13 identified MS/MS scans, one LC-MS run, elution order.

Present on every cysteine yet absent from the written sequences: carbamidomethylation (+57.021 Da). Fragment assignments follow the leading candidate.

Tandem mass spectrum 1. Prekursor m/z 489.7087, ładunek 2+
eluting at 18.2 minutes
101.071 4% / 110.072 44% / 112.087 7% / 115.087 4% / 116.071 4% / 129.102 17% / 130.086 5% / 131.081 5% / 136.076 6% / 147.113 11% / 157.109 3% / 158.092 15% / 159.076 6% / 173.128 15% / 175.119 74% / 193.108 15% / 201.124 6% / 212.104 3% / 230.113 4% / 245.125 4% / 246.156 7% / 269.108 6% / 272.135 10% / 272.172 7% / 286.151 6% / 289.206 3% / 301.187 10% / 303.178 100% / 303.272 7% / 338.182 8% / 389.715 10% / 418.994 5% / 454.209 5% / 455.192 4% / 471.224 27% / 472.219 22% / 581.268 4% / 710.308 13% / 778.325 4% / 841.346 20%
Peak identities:
y1	175.119
y2	338.182
y4	581.268
y5	710.308
y6	841.346
b2	269.108
y1-H2O	157.109
y1-NH3	158.092
H immonium	110.072
R-NH3 immonium	112.087
Y immonium	136.076
Call: HMENEYR
Assignment confidence: 99%
Formula: C40H59N13O14S; Precursor error: +0.3 ppm; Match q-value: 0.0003; Source protein: Nitric oxide synthase 1 (NOS1, P29475); Observed mass: 977.403 Da; Residues whose order the peaks leave open: N4-E5

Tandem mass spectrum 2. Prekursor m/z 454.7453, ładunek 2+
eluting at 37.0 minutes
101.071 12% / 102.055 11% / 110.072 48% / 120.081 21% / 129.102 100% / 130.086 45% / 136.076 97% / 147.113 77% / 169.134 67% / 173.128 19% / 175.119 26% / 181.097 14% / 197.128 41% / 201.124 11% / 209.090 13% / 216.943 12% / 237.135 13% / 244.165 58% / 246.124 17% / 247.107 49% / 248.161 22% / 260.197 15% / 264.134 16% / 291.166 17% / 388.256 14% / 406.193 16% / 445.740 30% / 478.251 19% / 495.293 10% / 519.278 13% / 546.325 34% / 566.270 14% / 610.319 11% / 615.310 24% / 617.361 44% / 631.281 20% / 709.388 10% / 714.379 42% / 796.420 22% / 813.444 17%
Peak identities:
y1	147.113
y2	260.197
y4	388.256
y6	546.325
y7	617.361
y1-H2O	129.102
y1-NH3	130.086
b7-H2O	631.281
a1	101.071
a2	264.134
p-H2O^2	445.740
Y immonium	136.076
Call: QYAGTGALK
Assignment confidence: 99%
Formula: C40H65N11O13; Precursor error: -0.3 ppm; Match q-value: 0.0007; Source protein: Phosphatidylinositol-3-phosphatase SAC1 (SACM1L, Q9NTJ5); Observed mass: 907.476 Da; Residues whose order the peaks leave open: Q1-Y2, G4-T5, G6-A7

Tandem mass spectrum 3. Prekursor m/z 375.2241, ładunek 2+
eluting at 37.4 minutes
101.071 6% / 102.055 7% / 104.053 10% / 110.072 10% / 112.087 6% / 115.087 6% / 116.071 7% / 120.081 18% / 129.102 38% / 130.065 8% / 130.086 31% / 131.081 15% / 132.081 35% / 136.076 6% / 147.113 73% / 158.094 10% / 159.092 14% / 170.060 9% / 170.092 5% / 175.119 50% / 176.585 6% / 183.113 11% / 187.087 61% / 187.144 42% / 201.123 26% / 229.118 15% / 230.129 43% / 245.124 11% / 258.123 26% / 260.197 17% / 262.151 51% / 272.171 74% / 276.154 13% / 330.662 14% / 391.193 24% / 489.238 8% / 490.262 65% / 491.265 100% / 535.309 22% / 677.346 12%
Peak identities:
y1	147.113
y2	260.197
y5	535.309
y1-H2O	129.102
y1-NH3	130.086
a2	187.144
Call: TITSSLK
Assignment confidence: 95%
Formula: C32H60N8O12; Precursor error: +0.8 ppm; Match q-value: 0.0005; Source protein: Oligophrenin-1 (OPHN1, O60890); Observed mass: 748.434 Da; Residues whose order the peaks leave open: T1-I2, T3-S5

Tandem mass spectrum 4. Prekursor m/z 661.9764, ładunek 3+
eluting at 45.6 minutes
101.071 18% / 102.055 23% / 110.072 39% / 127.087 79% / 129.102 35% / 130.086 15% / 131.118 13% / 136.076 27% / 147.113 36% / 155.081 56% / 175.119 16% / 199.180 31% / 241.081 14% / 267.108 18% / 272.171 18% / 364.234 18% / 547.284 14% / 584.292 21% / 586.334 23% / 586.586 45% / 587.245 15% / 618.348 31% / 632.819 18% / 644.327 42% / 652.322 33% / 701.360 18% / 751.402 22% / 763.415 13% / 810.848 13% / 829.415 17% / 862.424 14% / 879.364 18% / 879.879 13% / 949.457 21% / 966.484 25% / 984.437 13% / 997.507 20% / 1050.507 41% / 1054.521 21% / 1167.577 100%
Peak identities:
y1	147.113
y7	984.437
y13^2	810.848
y14^2	879.364
y14^3	586.586
b3	364.234
y1-H2O	129.102
y1-NH3	130.086
a2	199.180
Q immonium	101.071
E immonium	102.055
H immonium	110.072
Y immonium	136.076
Call: IIHEAGYSEEECKQYK
Assignment confidence: 90%
Formula: C86H130N22O30S; Precursor error: +1.5 ppm; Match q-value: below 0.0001; Source protein: Guanine nucleotide-binding protein G(i) subunit alpha-1 (GNAI1, P63096); Observed mass: 1982.907 Da; Residues whose order the peaks leave open: E4-E9, E10-Y15

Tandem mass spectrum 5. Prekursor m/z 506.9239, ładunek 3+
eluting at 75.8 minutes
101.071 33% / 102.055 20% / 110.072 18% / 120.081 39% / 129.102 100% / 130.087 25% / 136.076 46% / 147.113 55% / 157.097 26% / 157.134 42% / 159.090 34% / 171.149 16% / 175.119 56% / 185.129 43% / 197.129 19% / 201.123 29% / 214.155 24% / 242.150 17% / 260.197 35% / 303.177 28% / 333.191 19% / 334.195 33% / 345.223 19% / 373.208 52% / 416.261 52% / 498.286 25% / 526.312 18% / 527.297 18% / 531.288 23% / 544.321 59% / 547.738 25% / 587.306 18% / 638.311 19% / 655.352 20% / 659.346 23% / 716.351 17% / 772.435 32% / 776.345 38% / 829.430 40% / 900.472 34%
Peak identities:
y1	175.119
y2	303.177
y3	416.261
y4	544.321
b7	776.345
y4-H2O	526.312
y4-NH3	527.297
y5-NH3	655.352
Q immonium	101.071
E immonium	102.055
Y immonium	136.076
Call: LPYTEGDAQQLQR
Assignment confidence: 90%
Formula: C65H103N19O23; Precursor error: +1.6 ppm; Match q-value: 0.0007; Source protein: Rap1 GTPase-activating protein 1 (RAP1GAP, P47736); Observed mass: 1517.750 Da; Residues whose order the peaks leave open: L1-D7, A8-Q9

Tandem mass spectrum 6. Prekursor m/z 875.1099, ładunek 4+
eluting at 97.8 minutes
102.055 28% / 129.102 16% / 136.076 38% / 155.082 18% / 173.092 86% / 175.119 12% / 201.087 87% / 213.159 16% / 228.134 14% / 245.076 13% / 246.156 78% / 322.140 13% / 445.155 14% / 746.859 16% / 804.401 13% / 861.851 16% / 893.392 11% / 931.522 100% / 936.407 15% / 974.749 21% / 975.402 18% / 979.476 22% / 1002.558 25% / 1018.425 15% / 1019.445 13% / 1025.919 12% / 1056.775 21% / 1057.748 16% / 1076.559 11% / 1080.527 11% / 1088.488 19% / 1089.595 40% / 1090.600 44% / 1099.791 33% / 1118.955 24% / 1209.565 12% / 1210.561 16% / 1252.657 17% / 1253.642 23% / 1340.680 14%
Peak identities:
y1	175.119
y2	246.156
y15^2	861.851
y18^2	1025.919
y20^2	1118.955
y24^3	893.392
y25^3	936.407
y26^3	974.749
y27^3	1018.425
y28^3	1056.775
y29^3	1099.791
b2	201.087
b4	445.155
a2	173.092
int ED	245.076
E immonium	102.055
Call: AEEDMDEAIEKGEAEQSEEEADEEDKAEDAR
Assignment confidence: 90%
Formula: C137H213N37O68S; Precursor error: +1.1 ppm; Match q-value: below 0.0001; Source protein: Microtubule-associated protein 1B (MAP1B, P46821); Observed mass: 3496.410 Da; Residues whose order the peaks leave open: A1-E2, A8-K11, G12-E13, A14-Q16, S17-D29
Probable co-eluting peptide: SAYSSYSAPVSSSLSVR, 2+, precursor 874.43. Ions: b3 322.140, y9 931.522, y10 1002.558, y11 1089.595, y12 1252.657

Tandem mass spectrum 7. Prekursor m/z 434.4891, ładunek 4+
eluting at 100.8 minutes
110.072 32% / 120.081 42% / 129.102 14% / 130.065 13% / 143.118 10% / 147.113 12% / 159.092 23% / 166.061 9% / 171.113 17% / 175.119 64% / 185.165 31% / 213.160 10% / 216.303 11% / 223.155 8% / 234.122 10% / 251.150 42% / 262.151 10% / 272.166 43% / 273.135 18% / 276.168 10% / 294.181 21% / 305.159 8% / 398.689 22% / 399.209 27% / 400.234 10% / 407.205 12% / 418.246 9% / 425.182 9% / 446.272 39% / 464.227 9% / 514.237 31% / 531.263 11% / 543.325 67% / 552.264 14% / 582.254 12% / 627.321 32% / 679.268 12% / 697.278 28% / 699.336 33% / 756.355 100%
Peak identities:
y1	175.119
y2	276.168
y4	446.272
y5	543.325
y5^2	272.166
b2	213.160
b10-H2O^2	531.263
a2	185.165
H immonium	110.072
Call: VLSSHLMHSSLPGLTR
Assignment confidence: 90%
Formula: C75H127N23O22S; Precursor error: +1.5 ppm; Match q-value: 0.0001; Source protein: DmX-like protein 2 (DMXL2, Q8TDJ6); Observed mass: 1733.927 Da; Residues whose order the peaks leave open: V1-L2, S3-L11, G13-L14
Probable co-eluting peptide: LHTDDDLNWLDHSR, 4+, precursor 434.96. Ions: b2 251.150, y2 262.151, y3 399.209, y4 514.237, b5 582.254, y5 627.321, b6 697.278

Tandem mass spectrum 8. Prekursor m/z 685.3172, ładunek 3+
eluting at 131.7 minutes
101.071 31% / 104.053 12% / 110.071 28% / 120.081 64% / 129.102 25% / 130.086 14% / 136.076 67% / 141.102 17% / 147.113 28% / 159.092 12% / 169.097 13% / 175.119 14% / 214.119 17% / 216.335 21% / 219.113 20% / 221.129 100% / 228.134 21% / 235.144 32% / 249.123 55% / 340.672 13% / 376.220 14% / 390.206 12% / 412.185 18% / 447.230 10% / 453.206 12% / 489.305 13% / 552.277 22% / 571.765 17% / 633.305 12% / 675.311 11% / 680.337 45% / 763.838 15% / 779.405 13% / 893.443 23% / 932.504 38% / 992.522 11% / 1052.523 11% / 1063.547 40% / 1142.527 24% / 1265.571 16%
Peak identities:
y1	147.113
y9	1142.527
y9^2	571.765
b2	249.123
b3	412.185
y1-H2O	129.102
y1-NH3	130.086
y13-NH3^2	763.838
a2	221.129
int VQ	228.134
Q immonium	101.071
M immonium	104.053
H immonium	110.071
F immonium	120.081
Y immonium	136.076
W immonium	159.092
Call: TFYVQADSPEDMHSWIK
Assignment confidence: 90%
Formula: C93H132N22O29S; Precursor error: +2.3 ppm; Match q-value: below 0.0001; Source protein: Pleckstrin homology domain-containing family A member 2 (PLEKHA2, Q9HB19); Observed mass: 2052.930 Da; Residues whose order the peaks leave open: T1-F2, V4-S8, P9-I16
Probable co-eluting peptide: HSVEVQVNVMSENILTGAK, 3+, precursor 685.69. Ions: y4 376.220, b4 453.206, y5 489.305, b5 552.277, b6 680.337, b7 779.405, b8 893.443, y9 932.504, y10 1063.547

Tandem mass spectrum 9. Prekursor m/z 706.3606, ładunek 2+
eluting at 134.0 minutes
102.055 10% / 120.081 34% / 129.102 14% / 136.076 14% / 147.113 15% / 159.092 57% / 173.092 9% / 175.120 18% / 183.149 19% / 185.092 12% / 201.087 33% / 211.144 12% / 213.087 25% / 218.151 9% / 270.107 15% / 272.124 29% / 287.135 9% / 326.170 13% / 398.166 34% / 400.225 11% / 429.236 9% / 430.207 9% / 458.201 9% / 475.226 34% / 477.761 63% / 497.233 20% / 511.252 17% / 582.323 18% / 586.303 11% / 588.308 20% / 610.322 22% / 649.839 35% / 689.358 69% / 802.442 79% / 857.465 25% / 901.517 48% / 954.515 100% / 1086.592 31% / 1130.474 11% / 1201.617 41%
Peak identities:
y1	175.120
y7	857.465
y7^2	429.236
y8	954.515
y8^2	477.761
b2	201.087
b3	272.124
b4	458.201
a2	173.092
a4	430.207
E immonium	102.055
W immonium	159.092
Call: AEAWPPAQISWR
Assignment confidence: 90%
Formula: C66H94N18O17; Precursor error: +1.6 ppm; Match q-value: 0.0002; Source protein: Intercellular adhesion molecule 5 (ICAM5, Q9UMF0); Observed mass: 1410.707 Da; Residues whose order the peaks leave open: A1-E2, P6-W11

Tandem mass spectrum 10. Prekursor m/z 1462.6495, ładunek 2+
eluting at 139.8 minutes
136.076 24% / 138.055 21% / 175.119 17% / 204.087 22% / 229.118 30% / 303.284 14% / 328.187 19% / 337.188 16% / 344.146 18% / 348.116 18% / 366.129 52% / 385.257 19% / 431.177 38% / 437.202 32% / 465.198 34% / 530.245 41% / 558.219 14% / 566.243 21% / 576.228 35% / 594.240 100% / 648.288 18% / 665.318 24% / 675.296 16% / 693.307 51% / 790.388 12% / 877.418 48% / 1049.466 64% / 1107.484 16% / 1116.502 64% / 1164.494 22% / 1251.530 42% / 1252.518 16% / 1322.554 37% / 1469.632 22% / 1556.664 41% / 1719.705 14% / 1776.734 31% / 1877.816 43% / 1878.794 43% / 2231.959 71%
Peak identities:
y1	175.119
y3	385.257
y7	790.388
y8	877.418
y10	1049.466
y11	1164.494
y12	1251.530
y13	1322.554
y14	1469.632
y15	1556.664
y17	1776.734
y22^2	1116.502
b3	366.129
b4	465.198
b5	594.240
b6	693.307
y22-H2O^2	1107.484
b3-H2O	348.116
b5-H2O	576.228
b6-H2O	675.296
a4	437.202
a5	566.243
a6	665.318
int VE	229.118
int VEV	328.187
int DVE	344.146
int SDVE	431.177
Y immonium	136.076
Call: YSDVEVPASVTGYSFASDGDSGTCSPLR
Assignment confidence: 99%
Formula: C124H186N32O48S; Precursor error: +0.9 ppm; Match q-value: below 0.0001; Source protein: Alpha-adducin (ADD1, P35611); Observed mass: 2923.284 Da; Residues whose order the peaks leave open: Y1-D3, P7-T11, G12-Y13, G19-D20, G22-S25, P26-L27

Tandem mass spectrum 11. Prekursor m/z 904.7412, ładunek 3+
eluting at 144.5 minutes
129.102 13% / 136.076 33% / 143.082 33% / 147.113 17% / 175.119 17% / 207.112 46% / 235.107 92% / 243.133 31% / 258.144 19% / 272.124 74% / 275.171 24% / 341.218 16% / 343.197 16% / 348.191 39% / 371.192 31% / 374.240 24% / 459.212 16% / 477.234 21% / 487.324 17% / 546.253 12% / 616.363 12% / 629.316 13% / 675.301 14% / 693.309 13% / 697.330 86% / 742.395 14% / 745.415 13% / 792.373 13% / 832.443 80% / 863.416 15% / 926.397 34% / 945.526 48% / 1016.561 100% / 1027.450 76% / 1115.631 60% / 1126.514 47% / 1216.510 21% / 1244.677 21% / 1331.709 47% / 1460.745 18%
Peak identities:
y1	175.119
y5	697.330
y8	926.397
y9	1027.450
y10	1126.514
b2	143.082
b3	272.124
b4	371.192
a4	343.197
int VTG	258.144
Y immonium	136.076
Call: AAEVPSSVIEDCDNVVTGGDPFYDR
Assignment confidence: 90%
Formula: C115H174N30O44S; Precursor error: -0.1 ppm; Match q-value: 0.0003; Source protein: Kinesin-like protein KIF1A (KIF1A, Q12756); Observed mass: 2711.202 Da; Residues whose order the peaks leave open: P5-V15, G18-D20, P21-D24
Probable co-eluting peptide: AYLESEVAISEELVQK, 2+, precursor 904.47. Ions: y1 147.113, b2 235.107, y2 275.171, b3 348.191, y3 374.240, b4 477.234, y4 487.324, y5 616.363, b6 693.309, b7 792.373, y7 832.443, b8 863.416, y8 945.526, y9 1016.561, y10 1115.631, y11 1244.677, y12 1331.709, y13 1460.745

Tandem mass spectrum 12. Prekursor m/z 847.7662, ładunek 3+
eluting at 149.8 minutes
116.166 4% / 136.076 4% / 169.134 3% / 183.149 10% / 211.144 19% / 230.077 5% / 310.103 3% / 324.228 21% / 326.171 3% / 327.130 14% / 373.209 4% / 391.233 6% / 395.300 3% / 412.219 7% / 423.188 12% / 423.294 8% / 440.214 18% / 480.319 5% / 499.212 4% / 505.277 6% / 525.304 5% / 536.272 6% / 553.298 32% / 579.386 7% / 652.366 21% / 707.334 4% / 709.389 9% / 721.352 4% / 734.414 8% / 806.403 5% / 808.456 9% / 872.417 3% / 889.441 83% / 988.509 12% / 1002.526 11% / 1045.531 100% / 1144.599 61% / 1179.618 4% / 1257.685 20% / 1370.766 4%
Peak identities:
y3	373.209
y6	707.334
y7	806.403
y9	1002.526
b10	1179.618
Y immonium	136.076
Call: VWTIVSHDLQMQTPVVGYNPEK
Assignment confidence: 90%
Formula: C115H177N29O34S; Precursor error: +1.3 ppm; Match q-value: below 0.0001; Source protein: Contactin-associated protein-like 2 (CNTNAP2, Q9UHC6); Observed mass: 2540.277 Da; Residues whose order the peaks leave open: V1-Q10, M11-T13, P14-V15, G17-N19, P20-K22

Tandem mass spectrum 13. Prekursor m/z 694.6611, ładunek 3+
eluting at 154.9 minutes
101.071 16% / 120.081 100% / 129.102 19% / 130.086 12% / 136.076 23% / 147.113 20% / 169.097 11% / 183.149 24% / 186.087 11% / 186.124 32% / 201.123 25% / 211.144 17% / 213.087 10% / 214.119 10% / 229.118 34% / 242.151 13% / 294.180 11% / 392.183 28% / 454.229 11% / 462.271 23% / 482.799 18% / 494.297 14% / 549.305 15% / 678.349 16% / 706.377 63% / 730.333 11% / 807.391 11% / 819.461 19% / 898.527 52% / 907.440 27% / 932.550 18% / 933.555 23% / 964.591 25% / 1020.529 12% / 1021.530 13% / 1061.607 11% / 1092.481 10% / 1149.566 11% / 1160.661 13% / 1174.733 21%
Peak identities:
y1	147.113
y2	294.180
y4	462.271
y5	549.305
y6	678.349
y7	807.391
y10	1092.481
b6	730.333
y1-H2O	129.102
y1-NH3	130.086
b2-NH3	213.087
b4-H2O	454.229
a1	101.071
F immonium	120.081
Call: QTLEEELFGNNEESPAFK
Assignment confidence: 90%
Formula: C91H136N22O34; Precursor error: +1.2 ppm; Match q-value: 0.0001; Source protein: Rap1 GTPase-activating protein 2 (RAP1GAP2, Q684P5); Observed mass: 2080.961 Da; Residues whose order the peaks leave open: Q1-E6, L7-F8, G9-N11, P15-A16
Probable co-eluting peptide: ANALHATNNLQIIPDFSLK, 3+, precursor 694.04. Ions: b2 186.087, y4 494.297, y6 706.377, y7 819.461, b9 907.440, y8 932.550, b10 1020.529

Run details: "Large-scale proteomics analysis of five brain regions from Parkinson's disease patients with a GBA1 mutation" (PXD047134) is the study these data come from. The material is from Homo sapiens. Experimental condition: material: brain tissue; clinical group: idiopathic Parkinson's disease. The protease used was trypsin. Precursors were fragmented using HCD; instrument: Q Exactive HF.